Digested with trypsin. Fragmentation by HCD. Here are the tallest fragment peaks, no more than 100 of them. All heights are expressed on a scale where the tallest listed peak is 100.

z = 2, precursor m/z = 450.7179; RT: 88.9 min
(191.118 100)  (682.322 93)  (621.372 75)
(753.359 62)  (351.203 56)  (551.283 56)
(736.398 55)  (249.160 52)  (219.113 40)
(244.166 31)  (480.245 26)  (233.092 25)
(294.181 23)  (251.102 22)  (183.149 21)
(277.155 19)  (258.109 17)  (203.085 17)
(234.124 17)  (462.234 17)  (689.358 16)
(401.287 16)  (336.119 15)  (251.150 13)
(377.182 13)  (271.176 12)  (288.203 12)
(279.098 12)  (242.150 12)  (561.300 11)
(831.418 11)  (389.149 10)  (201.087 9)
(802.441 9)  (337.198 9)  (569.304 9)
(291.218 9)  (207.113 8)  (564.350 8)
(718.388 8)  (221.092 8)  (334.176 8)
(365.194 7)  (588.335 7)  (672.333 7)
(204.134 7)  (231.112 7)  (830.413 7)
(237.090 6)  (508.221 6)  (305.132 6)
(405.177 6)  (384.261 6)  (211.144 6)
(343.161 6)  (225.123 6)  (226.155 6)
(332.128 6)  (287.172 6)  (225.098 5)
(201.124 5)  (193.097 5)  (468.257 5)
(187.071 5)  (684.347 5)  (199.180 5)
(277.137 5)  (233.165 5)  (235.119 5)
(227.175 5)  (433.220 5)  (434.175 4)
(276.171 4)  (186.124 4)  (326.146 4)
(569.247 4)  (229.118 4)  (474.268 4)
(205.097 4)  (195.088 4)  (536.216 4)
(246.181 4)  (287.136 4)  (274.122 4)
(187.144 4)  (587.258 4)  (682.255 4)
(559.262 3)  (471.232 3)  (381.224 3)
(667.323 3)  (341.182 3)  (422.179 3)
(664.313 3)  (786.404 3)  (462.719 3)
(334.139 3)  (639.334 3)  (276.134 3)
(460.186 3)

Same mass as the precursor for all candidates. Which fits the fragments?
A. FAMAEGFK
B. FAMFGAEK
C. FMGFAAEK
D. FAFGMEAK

Pick A, FAMAEGFK. b and y ion matches: 8 for A, 5 for B, 2 for C and 4 for D.

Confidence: 99%
Annotation:
m/z 191.12: a2
m/z 219.11: b2
m/z 258.11: internal AEG
m/z 274.12: internal AMA
m/z 276.17: y2-H2O
m/z 277.16: y2-NH3
m/z 294.18: y2
m/z 332.13: internal MAE
m/z 334.14: internal EGF
m/z 334.18: y3-NH3
m/z 351.20: y3
m/z 377.18: y7++
m/z 389.15: internal MAEG
m/z 405.18: internal AEGF
m/z 462.23: y4-H2O
m/z 480.25: y4
m/z 551.28: y5
m/z 664.31: y6-H2O
m/z 682.32: y6
m/z 753.36: y7
Probable co-eluting peptide: YDGYLLR [z=2] - b2 279.10, y2 288.20, b3 336.12, y3 401.29, y4 564.35, y5 621.37, y6 736.40